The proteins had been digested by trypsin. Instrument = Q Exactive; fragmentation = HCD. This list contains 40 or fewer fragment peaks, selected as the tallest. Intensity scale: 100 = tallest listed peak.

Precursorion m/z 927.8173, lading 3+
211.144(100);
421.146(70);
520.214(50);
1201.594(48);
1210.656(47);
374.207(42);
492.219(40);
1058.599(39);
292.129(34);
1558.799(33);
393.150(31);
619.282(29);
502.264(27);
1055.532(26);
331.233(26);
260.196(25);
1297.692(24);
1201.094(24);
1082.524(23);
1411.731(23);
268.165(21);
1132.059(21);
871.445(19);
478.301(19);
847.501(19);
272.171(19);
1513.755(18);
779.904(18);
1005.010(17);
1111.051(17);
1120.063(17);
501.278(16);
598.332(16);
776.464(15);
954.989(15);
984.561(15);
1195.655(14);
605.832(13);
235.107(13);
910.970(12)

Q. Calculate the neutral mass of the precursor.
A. 2780.430 Da. Working: subtract the proton mass 1.00728 from the m/z, then multiply by 3.

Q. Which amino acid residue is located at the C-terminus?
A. Residue: lysine (K).

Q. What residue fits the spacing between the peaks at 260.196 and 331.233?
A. The interval measures 71.037 and matches alanine (A), residue mass 71.037.

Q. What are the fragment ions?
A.
260.196 y2 +LK
331.233 y3 +A
478.301 y4 +F
776.464 y7 +ANL
847.501 y8 +A
984.561 y9 +H
1210.656 y11 +PE
605.832 y11 2+
1297.692 y12 +S
1411.731 y13 +N
1558.799 y14 +F
779.904 y14 2+
910.970 y16 2+ +YV
1005.010 y18 2+ +TS
1055.532 y19 2+ +T
1201.094 y21 2+ +YQ
268.165 b3 +AVP
1111.051 y20-NH3 2+
374.207 internal PIY
502.264 internal PIYQ
1201.594 y21 2+ iso1

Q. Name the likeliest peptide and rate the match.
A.
1) AVPIYQTTSYVFNSPEHAANLFALK [99%]

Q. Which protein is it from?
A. O-acetylhomoserine/O-acetylserine sulfhydrylase (Cthe_1842, A3DGI4, Acetivibrio thermocellus), residues 27 to 51.

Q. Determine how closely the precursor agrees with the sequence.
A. Computed m/z 927.8131, giving +4.6 ppm error.

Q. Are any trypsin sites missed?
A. No missed sites.

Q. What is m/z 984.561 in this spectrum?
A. m/z 984.561 represents y9, namely the last 9 residues (HAANLFALK), charge 1+.